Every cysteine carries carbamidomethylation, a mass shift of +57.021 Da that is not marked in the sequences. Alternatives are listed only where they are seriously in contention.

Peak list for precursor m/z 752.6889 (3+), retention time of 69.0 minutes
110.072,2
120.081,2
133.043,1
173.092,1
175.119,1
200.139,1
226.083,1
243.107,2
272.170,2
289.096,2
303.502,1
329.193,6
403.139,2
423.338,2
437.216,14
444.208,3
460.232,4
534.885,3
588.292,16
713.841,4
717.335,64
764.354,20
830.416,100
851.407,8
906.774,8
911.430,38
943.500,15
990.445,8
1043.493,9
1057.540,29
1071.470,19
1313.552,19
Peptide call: DALHPTEFCQNLLEQMGPR - 99%
Modified residues: only the fixed ones
Elemental formula: C96H150N28O31S2
Explained intensity: 88%
Bonds covered: 13 of 18
Source protein: ADP,ATP carrier protein (CHLRE_08g358526v5, A8JID6)
Location: 182-200
Protein's organism: Chlamydomonas reinhardtii
Stretches of unproven order: D1-H4, P5-E7
Labelled peaks:
imm(H)	110.072
imm(F)	120.081
imm(C(cam))	133.043
y1	175.119
int QN	243.107
y2	272.170
int CQ	289.096
y3	329.193
int CQN	403.139
b4	437.216
y4	460.232
y5	588.292
y6	717.335
b7	764.354
y7	830.416
b8	911.430
y8	943.500
y9	1057.540
b9	1071.470
b11	1313.552

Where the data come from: Organism(s): Chlamydomonas reinhardtii. Sample details: material: cells, membrane-enriched pellet; treatment: UV-B; time: 16 h; medium: High Salt Medium. The peptides result from digestion with trypsin. Spectra were acquired on Q Exactive HF.